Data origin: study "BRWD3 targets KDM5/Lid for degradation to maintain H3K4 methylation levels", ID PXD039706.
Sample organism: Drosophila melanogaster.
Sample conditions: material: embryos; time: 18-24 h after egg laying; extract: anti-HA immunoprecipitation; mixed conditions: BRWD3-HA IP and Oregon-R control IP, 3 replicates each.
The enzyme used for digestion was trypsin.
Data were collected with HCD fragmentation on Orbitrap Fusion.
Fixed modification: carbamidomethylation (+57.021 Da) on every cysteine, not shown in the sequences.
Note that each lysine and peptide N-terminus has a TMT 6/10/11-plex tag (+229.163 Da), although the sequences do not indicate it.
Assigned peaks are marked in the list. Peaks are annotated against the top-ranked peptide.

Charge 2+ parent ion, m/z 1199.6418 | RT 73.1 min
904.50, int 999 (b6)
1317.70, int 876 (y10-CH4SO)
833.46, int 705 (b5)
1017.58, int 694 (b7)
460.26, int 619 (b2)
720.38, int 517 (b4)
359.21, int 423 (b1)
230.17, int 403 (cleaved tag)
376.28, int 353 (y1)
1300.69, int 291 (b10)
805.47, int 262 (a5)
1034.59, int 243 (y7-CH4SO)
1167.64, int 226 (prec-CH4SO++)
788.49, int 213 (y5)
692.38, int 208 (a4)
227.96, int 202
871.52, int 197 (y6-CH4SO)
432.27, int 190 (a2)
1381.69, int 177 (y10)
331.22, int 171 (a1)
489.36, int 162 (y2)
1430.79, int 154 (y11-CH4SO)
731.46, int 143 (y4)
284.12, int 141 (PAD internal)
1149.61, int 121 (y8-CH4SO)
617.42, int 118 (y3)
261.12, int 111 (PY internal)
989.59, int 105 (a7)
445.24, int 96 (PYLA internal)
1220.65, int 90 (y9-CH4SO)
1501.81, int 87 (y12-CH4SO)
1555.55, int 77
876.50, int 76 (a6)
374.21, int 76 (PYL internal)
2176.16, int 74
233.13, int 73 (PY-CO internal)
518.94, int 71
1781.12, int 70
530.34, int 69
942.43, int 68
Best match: ETPYLALPADYM[Oxidation]GNQLK (prob. 0.99)
Chemical formula: C103[13C]8H174N22[15N]2O32S
Precursor error: +1.4 ppm
Cleavages seen: 12 of 16
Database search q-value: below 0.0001
Species: Drosophila melanogaster
Neutral mass: 2397.269 Da
Order taken from the database: P3-Y4, P8-D10, Y11-M12